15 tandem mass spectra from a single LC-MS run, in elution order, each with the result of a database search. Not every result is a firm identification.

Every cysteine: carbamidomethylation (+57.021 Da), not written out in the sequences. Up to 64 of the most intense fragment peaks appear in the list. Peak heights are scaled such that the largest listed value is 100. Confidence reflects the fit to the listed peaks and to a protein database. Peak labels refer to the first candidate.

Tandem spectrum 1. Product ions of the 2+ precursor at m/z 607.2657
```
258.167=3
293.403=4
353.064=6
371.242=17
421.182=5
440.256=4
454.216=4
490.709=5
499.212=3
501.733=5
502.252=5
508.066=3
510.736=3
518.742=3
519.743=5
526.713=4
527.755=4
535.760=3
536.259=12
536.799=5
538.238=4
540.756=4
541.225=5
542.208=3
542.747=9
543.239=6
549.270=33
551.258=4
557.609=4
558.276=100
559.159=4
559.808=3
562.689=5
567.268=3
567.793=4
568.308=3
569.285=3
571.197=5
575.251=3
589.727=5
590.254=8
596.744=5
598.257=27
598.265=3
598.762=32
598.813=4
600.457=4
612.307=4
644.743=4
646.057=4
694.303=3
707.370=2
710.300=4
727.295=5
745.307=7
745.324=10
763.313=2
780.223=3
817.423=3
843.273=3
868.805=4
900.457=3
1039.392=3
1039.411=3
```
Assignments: y3 at 371.242; y4 at 538.238; y9^2+ at 542.747; b5 at 575.251; b7 at 843.273; b9 at 1039.411; y4-H3PO4 at 440.256; y8-NH3^2+ at 490.709; b7-H3PO4 at 745.307; parent-H3PO4^2+ at 558.276; parent-H2O^2+ at 598.257; parent-NH3^2+ at 598.762
Possible identities:
* ESSRDTS(+79.97)PVR, 95%
Organism: Homo sapiens
Observed mass: 1212.517 Da

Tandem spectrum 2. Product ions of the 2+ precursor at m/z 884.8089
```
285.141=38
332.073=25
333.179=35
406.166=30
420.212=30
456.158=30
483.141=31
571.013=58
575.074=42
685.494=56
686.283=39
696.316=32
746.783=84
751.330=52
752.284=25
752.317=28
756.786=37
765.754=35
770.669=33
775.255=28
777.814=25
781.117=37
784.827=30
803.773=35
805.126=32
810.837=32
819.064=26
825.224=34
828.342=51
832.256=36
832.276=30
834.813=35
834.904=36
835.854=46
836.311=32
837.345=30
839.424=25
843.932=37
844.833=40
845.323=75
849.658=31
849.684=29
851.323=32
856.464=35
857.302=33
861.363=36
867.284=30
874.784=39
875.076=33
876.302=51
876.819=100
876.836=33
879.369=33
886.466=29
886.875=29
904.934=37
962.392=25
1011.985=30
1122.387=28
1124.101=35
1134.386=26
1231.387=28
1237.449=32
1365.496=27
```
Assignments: y13-H2O^2+ at 765.754; parent-NH3^2+ at 876.302
Possible identities:
* YGGS(+79.97)HY(+79.97)SSSGYSNSR, 20%
* YGGSHY(+79.97)SSSGY(+79.97)SNSR, 5%
* YGGSHY(+79.97)S(+79.97)SSGYSNSR, 5%
* YGGS(+79.97)HYSSSGY(+79.97)SNSR, 5%
Observed mass: 1767.603 Da

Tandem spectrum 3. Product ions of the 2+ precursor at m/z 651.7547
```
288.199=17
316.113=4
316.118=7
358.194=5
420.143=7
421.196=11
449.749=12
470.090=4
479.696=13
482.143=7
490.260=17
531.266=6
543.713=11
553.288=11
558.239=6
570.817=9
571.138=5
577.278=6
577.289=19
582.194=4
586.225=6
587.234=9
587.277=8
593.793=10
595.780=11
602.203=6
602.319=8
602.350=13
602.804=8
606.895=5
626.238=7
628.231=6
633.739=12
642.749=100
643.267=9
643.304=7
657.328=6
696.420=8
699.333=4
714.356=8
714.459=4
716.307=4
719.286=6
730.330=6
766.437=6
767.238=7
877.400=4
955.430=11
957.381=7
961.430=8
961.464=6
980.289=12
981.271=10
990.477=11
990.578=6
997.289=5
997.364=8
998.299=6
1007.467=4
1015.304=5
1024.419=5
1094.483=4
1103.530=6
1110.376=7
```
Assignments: y2 at 288.199; y4 at 490.260; y5 at 577.289; y6 at 714.356; y7 at 957.381; y8^2+ at 543.713; y9^2+ at 587.234; b8 at 1015.304; b4-H2O at 571.138; b8-H2O at 997.289; b9-H2O at 1110.376; parent-H2O^2+ at 642.749; b8-H2O M+1 at 998.299
Possible identities:
* ESEY(+79.97)HSSDLR, 99%
Organism: Homo sapiens
Observed mass: 1301.495 Da

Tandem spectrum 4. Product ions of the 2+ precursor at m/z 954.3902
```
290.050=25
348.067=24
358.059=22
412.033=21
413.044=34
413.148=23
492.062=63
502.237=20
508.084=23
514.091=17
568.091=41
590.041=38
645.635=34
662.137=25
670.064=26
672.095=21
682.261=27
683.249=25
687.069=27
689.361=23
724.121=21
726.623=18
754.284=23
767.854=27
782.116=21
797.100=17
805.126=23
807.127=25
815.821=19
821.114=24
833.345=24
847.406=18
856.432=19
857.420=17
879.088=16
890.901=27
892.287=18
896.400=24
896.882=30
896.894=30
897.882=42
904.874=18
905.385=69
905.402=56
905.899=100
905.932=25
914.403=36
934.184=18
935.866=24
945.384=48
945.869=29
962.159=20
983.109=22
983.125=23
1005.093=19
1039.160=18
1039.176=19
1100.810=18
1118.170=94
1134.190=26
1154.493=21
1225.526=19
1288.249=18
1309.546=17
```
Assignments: y5 at 682.261; y10 at 1154.493; y11 at 1225.526; b6 at 683.249; b7 at 754.284; b13-H3PO4 at 1309.546; parent-H3PO4^2+ at 905.402; parent-H2O^2+ at 945.384; parent-NH3^2+ at 945.869; parent-H3PO4^2+ M+1 at 905.899
Possible identities:
* RQSSGS(+79.97)ATNVAST(+79.97)PDNR, 25%
* RQSS(+79.97)GSATNVAST(+79.97)PDNR, 15%
* RQS(+79.97)SGSATNVAST(+79.97)PDNR, 15%
* RQSSGS(+79.97)ATNVAS(+79.97)TPDNR, 15%
Observed mass: 1906.766 Da

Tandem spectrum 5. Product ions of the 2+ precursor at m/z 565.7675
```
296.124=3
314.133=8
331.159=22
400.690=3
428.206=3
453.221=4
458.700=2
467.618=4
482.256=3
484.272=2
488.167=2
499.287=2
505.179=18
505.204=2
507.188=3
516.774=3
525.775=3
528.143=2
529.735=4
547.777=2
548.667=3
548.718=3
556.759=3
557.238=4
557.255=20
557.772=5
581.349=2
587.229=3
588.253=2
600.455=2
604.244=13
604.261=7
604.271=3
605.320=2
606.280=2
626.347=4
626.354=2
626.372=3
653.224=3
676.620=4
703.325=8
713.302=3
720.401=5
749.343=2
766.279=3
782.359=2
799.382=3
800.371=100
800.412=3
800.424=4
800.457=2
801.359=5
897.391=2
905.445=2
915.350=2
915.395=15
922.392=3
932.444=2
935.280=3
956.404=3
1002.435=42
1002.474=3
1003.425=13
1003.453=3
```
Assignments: y3 at 505.179; y4 at 604.244; y5 at 703.325; y6 at 800.371; y6^2+ at 400.690; y7 at 915.395; y8 at 1002.435; b3 at 331.159; b4 at 428.206; b6 at 626.354; b8 at 956.404; y4-NH3 at 587.229; y6-H2O at 782.359; y7-H2O at 897.391; b3-NH3 at 314.133; parent-H3PO4^2+ at 516.774; parent-H2O^2+ at 556.759; parent-NH3^2+ at 557.255
Possible identities:
* KSDPVVSY(+79.97)R, 99%
Organism: Homo sapiens
Observed mass: 1129.520 Da

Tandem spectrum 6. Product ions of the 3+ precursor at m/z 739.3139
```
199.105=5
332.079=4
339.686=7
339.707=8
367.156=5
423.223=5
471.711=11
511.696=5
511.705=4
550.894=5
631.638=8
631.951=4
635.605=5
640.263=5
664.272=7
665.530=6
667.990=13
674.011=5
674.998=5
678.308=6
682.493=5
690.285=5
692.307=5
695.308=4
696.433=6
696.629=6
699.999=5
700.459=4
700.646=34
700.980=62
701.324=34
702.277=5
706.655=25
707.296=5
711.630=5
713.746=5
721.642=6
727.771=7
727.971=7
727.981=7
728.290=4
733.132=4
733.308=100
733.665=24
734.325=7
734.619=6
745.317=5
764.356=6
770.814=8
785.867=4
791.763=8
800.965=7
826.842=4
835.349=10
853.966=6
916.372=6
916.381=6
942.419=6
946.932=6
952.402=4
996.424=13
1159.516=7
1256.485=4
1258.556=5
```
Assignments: y5^2+ at 339.686; y7 at 942.419; y7^2+ at 471.711; y12^2+ at 770.814; y14^2+ at 916.381; y11-H3PO4^2+ at 678.308; y13-H3PO4^2+ at 785.867; b4-H2O at 367.156; b7-H2O at 745.317; b11-H2O at 1256.485; a2 at 199.105; parent-H3PO4^3+ at 706.655; parent-H2O^3+ at 733.308
Possible identities:
* EPSAYQSSTRS(+79.97)PS(+79.97)PYSRR, 45%
* EPSAYQSSTRS(+79.97)PSPY(+79.97)SRR, 15%
* EPSAYQSS(+79.97)TRSPS(+79.97)PYSRR, 5%
* EPSAYQSST(+79.97)RSPS(+79.97)PYSRR, 5%
Observed mass: 2214.920 Da

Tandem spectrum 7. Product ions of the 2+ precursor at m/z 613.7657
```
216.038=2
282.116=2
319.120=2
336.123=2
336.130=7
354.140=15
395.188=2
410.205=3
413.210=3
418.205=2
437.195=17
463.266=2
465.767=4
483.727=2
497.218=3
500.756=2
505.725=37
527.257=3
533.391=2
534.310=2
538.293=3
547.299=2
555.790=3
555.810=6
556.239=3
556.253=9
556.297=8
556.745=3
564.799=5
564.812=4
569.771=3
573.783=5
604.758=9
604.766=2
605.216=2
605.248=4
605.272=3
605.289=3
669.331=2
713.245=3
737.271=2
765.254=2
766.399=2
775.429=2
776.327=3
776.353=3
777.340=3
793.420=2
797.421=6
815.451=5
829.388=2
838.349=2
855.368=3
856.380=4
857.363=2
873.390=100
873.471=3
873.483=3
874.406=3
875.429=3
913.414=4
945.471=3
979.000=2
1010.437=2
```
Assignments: y6 at 776.327; y7 at 873.390; y7^2+ at 437.195; y8 at 1010.437; y8^2+ at 505.725; y9^2+ at 556.253; b3 at 354.140; b6 at 765.254; y7-H2O at 855.368; y8-NH3^2+ at 497.218; b3-H2O at 336.130; parent-H2O^2+ at 604.758; parent-NH3^2+ at 605.248
Possible identities:
* DTHPY(+79.97)ASLSR, 99%
Organism: Homo sapiens
Observed mass: 1225.517 Da

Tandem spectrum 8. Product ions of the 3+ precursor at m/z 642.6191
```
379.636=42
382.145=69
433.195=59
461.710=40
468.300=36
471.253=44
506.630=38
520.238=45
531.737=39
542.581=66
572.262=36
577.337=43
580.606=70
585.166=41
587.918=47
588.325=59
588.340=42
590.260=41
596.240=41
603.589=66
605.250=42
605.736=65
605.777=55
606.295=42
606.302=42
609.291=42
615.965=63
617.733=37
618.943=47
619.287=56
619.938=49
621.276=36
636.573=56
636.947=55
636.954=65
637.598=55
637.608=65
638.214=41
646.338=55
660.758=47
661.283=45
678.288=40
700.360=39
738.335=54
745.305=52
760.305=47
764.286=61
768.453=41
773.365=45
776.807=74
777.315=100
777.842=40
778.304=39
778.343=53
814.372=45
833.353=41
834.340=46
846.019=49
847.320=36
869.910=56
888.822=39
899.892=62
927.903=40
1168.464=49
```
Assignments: y5 at 588.340; y12^2+ at 777.842; y15^2+ at 927.903; y15^3+ at 618.943; b6 at 606.302; b8^2+ at 433.195; b10^2+ at 605.250; b13^2+ at 776.807; b14^2+ at 833.353; y4-H2O at 471.253; y6-NH3 at 700.360; b10-H2O^2+ at 596.240; b11-H2O^2+ at 660.758; parent-NH3^3+ at 636.947; b13^2+ M+1 at 777.315; y12^2+ M+1 at 778.343
Possible identities:
* AGDKPHMQTY(+79.97)EVDLNK, 98%
Organism: Homo sapiens
Observed mass: 1924.835 Da

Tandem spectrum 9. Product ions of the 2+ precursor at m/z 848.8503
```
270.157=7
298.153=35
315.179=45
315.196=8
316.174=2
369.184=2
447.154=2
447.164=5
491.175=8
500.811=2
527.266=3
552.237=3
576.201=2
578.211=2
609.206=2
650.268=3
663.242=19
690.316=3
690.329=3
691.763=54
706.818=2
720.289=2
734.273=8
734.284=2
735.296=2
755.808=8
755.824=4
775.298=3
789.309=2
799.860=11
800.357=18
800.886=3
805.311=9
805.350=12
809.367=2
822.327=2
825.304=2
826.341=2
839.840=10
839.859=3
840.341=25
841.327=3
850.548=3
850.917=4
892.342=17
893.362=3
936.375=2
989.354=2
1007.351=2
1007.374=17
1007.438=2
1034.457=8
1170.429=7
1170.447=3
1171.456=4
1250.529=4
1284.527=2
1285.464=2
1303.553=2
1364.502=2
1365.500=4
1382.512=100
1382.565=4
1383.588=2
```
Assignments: y3 at 447.164; y4 at 576.201; y5 at 663.242; y6 at 734.273; y7 at 805.311; y8 at 892.342; y9 at 1007.374; y10 at 1170.429; y11 at 1285.464; y12 at 1382.512; y12^2+ at 691.763; y13^2+ at 755.808; b2 at 315.179; b4 at 527.266; b5 at 690.329; b6 at 805.350; b9 at 1034.457; b11 at 1250.529; y9-H2O at 989.354; y12-H2O at 1364.502; y12-NH3 at 1365.500; b2-NH3 at 298.153; b10-H2O^2+ at 552.237; parent-H3PO4^2+ at 799.860; parent-H2O^2+ at 839.840; parent-NH3^2+ at 840.341; internal PDYD at 491.175; internal PDYDS at 578.211; parent-H3PO4^2+ M+1 at 800.357
Possible identities:
* WKPDYDSAASEY(+79.97)GK, 99%
Organism: Homo sapiens
Observed mass: 1695.686 Da

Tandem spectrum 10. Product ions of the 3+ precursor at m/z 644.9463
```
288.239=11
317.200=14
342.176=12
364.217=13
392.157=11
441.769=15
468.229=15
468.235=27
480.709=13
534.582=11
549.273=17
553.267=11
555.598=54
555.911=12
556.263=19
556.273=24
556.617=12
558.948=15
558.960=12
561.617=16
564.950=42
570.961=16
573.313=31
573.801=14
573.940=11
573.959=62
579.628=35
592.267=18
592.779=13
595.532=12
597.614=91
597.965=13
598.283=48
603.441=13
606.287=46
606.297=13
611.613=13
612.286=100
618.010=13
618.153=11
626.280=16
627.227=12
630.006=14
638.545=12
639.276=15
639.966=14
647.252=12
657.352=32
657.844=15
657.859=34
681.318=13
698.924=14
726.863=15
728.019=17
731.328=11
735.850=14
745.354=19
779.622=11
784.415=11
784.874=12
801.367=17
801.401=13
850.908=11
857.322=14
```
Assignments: y8^2+ at 468.235; y10^2+ at 573.313; y12^2+ at 657.352; y15^3+ at 555.598; y5-NH3 at 556.273; y6-H2O^2+ at 342.176; parent-H3PO4^3+ at 612.286; parent-NH3^3+ at 639.276; y12^2+ M+1 at 657.859
Possible identities:
* TS(+79.97)PSS(+79.97)PAPLPHQEATPR, 30%
* TS(+79.97)PS(+79.97)SPAPLPHQEATPR, 10%
* TSPS(+79.97)S(+79.97)PAPLPHQEATPR, 10%
* T(+79.97)SPSS(+79.97)PAPLPHQEATPR, 5%
Observed mass: 1931.817 Da

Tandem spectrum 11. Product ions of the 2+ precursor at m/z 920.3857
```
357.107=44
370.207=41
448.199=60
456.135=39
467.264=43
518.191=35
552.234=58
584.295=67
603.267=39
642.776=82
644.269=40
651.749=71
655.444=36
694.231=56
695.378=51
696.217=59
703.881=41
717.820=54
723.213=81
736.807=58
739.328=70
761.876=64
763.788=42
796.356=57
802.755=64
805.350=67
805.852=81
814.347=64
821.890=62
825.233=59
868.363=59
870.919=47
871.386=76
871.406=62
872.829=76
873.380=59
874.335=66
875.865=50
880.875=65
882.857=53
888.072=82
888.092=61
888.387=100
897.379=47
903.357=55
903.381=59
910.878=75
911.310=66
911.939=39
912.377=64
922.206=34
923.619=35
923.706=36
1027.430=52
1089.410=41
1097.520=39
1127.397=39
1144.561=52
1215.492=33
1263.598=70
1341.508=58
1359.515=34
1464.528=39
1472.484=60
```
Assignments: y9 at 1144.561; y14^2+ at 805.350; b7 at 696.217; b11 at 1341.508; y14-H2O^2+ at 796.356; b4-H2O at 357.107; parent-H3PO4^2+ at 871.406; parent-CH4SO^2+ at 888.387; y14^2+ M+1 at 805.852
Possible identities:
* DDGSSM(+15.99)SFY(+79.97)VRPSPAK, 45%
* DDGSSM(+15.99)SFYVRPS(+79.97)PAK, 10%
Observed mass: 1838.757 Da

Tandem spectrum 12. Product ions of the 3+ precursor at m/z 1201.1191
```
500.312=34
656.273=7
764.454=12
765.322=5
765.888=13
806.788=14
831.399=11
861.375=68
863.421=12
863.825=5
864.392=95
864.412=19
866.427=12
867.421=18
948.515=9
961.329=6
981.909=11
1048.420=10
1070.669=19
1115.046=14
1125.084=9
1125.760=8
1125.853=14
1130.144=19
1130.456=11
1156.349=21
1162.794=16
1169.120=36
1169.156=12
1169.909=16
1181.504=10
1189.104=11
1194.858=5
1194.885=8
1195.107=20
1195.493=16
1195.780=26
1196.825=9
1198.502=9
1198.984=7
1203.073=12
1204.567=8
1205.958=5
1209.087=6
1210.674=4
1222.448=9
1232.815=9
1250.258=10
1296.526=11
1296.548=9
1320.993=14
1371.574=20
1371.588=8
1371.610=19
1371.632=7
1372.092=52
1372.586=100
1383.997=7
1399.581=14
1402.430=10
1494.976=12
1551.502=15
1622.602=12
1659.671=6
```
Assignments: y4 at 500.312; y14^2+ at 765.888; y27^2+ at 1622.602; y28^3+ at 1125.084; b11 at 1402.430; y21-H3PO4^2+ at 1181.504; parent-H2O^3+ at 1195.107
Possible identities:
* EVEEDS(+79.97)EDEEMS(+79.97)EDEEDDSSGEEVVIPQKK, 35%
* EVEEDSEDEEMSEDEEDDS(+79.97)S(+79.97)GEEVVIPQKK, 10%
Observed mass: 3600.335 Da

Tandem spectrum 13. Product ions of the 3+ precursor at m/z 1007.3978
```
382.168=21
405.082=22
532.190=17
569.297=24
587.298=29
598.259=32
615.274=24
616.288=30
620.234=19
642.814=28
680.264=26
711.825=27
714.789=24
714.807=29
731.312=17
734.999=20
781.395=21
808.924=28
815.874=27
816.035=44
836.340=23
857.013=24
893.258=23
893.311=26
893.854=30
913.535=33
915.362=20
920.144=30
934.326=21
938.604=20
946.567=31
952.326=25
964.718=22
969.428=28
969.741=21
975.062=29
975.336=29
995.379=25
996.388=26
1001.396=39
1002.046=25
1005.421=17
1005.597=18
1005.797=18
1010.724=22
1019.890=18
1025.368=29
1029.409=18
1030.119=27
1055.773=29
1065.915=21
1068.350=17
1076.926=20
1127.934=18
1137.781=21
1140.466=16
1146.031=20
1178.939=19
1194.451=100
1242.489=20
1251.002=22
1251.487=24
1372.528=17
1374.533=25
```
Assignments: y4 at 620.234; y12^2+ at 714.789; y14^2+ at 836.340; y15^2+ at 893.854; y20^2+ at 1194.451; y21^2+ at 1251.002; y23^2+ at 1372.528; y23^3+ at 915.362; b8 at 1005.421; b18^2+ at 1029.409; y19-H2O^2+ at 1127.934; y21-NH3^2+ at 1242.489; b5-H2O at 615.274; parent-H2O^3+ at 1001.396
Possible identities:
* EFDQLDQENDDGWAGAHEEVDY(+79.97)TEK, 90%
Organism: Homo sapiens
Observed mass: 3019.172 Da

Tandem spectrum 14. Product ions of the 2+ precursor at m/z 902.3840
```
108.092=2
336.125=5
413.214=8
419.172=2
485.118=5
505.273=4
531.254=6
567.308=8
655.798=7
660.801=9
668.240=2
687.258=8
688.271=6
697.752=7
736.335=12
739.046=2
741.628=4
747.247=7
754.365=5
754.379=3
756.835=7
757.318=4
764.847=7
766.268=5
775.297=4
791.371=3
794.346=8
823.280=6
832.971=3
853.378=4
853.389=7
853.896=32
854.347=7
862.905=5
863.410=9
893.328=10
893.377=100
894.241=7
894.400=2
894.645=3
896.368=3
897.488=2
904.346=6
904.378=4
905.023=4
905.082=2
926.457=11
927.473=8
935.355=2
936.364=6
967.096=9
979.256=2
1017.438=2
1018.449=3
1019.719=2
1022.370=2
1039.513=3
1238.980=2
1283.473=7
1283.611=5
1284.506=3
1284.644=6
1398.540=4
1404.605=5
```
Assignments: y7 at 754.379; y10 at 1039.513; y12 at 1283.611; y14^2+ at 794.346; b8 at 935.355; b11 at 1284.506; b12 at 1398.540; b3-H2O at 336.125; b6-H2O at 747.247; parent-H3PO4^2+ at 853.389; parent-H2O^2+ at 893.377
Possible identities:
* ESHS(+79.97)PFGLDSFNSTAK, 80%
* ES(+79.97)HSPFGLDSFNSTAK, 10%
Organism: Homo sapiens
Observed mass: 1802.753 Da

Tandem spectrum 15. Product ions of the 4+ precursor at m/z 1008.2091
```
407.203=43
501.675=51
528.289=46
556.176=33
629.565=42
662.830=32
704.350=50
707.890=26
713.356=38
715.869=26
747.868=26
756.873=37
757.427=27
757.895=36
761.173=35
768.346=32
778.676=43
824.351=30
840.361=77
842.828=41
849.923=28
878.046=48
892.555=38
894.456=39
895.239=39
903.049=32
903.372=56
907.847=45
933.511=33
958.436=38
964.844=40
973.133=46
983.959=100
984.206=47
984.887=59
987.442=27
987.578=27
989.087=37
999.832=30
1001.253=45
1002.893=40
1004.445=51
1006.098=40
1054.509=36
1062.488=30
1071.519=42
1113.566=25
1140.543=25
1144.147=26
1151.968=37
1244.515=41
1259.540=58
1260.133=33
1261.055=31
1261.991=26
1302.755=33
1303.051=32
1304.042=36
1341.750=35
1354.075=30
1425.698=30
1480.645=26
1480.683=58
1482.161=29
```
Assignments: y20^3+ at 778.676; y22^2+ at 1259.540; y23^2+ at 1303.051; b8 at 958.436; b9 at 1071.519; b12^2+ at 662.830; b13 at 1425.698; b13^2+ at 713.356; b14^2+ at 756.873; b7-NH3 at 840.361; b9-NH3 at 1054.509; b13-H2O^2+ at 704.350; b14-H3PO4^2+ at 707.890; b14-H2O^2+ at 747.868
Possible identities:
* T(+79.97)PPRDLPTIPGVTSPSSDEPPMEASQSHLRNS(+79.97)PEDK, 30%
Observed mass: 4028.807 Da

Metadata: The sample material stems from Homo sapiens. Sample conditions: strain: HEK293T; material: cell lysate; extract: TiO2 phosphopeptide enrichment. Proteolysis: trypsin.